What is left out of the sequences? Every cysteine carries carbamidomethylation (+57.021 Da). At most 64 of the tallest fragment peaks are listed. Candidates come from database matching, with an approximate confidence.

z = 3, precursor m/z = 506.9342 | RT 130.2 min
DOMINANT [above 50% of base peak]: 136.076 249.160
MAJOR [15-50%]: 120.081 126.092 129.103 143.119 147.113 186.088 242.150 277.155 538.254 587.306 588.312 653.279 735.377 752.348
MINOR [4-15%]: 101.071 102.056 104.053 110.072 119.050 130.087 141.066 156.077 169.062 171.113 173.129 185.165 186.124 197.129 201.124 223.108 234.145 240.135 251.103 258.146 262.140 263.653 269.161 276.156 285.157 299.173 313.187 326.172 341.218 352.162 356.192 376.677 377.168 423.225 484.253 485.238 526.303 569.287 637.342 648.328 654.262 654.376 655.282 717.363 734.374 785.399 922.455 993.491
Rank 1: ANVAK[+42.0106]AGLVDDFEK
Confidence in the match: near certain
Molecular formula: C67H107N17O23 | Mass error: +5.4 ppm | Matched intensity: 48% | Protein match: ATP synthase peripheral stalk subunit d, mitochondrial (ATP5PD, O75947) | Protein's organism: Homo sapiens | Order not shown by the fragments: A1-N2, G7-L8
Peak assignments: 102.06 = imm E, 120.08 = imm F, 126.09 = imm K(ac)-NH3, 129.10 = y1-H2O, 130.09 = y1-NH3, 143.12 = imm K(ac), 147.11 = y1, 169.06 = b2-NH3, 186.09 = b2, 242.15 = AGL internal, 258.15 = y2-H2O, 263.65 = b5^2+, 276.16 = y2, 285.16 = b3, 299.17 = b6^2+, 313.19 = AK[+42.0106]A internal, 341.22 = VAK[+42.0106] internal, 356.19 = b4, 376.68 = y6^2+, 423.23 = y3, 526.30 = b5, 538.25 = y4, 653.28 = y5, 752.35 = y6, 922.46 = y8, 993.49 = y9

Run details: Species sampled: Homo sapiens. Conditions of this sample: material: colorectal tissue, microdissected cells (FFPE); clinical group: adenoma. The proteins underwent trypsin digestion. The experiment used HCD for fragmentation.